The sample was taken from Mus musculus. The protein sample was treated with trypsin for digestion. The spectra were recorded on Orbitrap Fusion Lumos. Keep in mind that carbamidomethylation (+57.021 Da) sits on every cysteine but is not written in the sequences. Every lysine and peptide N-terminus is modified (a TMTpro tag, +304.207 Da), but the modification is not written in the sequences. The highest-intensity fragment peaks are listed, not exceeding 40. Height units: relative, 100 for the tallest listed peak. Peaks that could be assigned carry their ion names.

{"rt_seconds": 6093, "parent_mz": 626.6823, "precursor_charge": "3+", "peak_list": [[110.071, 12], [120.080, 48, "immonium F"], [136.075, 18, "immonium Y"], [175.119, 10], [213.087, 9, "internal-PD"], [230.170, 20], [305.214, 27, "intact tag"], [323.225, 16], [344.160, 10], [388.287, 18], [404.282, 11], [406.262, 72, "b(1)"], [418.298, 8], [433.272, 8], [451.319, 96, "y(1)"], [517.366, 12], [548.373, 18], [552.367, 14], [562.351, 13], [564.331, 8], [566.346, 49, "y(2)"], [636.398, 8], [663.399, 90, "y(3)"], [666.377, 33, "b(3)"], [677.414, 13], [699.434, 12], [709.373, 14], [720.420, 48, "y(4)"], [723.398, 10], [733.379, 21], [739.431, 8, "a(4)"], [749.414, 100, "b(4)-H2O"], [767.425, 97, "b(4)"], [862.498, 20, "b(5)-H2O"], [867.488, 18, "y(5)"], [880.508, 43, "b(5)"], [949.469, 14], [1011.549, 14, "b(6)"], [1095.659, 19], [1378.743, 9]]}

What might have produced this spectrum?
TPYTIMFGPDK
Match probability: 99%
Other possibilities: n/a

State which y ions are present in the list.
y1, y2, y3, y4 and y5.

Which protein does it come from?
Calnexin (Canx, P35564), residues 184 to 194.

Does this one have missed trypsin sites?
Missed sites: 0.